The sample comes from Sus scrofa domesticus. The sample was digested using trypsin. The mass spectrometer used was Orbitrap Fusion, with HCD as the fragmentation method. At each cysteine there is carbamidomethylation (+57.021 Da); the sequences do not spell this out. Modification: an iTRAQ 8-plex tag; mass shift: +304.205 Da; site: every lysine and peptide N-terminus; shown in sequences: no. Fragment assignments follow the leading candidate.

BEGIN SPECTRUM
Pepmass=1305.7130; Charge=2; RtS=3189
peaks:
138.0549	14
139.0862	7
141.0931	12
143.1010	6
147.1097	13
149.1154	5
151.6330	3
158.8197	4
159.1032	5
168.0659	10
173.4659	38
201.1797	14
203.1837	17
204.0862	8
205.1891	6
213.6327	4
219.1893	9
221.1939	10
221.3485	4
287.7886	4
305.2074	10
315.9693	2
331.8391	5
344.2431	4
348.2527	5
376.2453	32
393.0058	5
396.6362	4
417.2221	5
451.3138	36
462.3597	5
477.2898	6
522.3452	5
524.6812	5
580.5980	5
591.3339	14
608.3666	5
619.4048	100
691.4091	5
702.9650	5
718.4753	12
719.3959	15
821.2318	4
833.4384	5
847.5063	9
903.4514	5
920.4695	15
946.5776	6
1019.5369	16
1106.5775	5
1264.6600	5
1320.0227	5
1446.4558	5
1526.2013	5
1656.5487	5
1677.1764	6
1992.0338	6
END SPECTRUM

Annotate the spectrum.
y3 at 619.4048, y1 at 451.3138, b1 at 376.2453, b8 at 1019.5369, b7 at 920.4695, b4 at 719.3959, b3 at 591.3339, y4 at 718.4753, y5 at 847.5063, b2 at 477.2898, y6 at 946.5776, b18 at 1992.0338, b9 at 1106.5775, b6 at 833.4384, y2 at 522.3452, b7-NH3 at 903.4514, b11 at 1264.6600, a1 at 348.2527

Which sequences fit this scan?
- ATNQGGSVSGTASLEVEVPAK	very high, 99%

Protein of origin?
Titin (A0A480SN35), residues 25779 to 25799; the same sequence is also encoded elsewhere (other genes: 18).

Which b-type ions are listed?
b1, b2, b3, b4, b6, b7, b8, b9, b11 and b18.

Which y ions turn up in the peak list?
y1, y2, y3, y4, y5 and y6.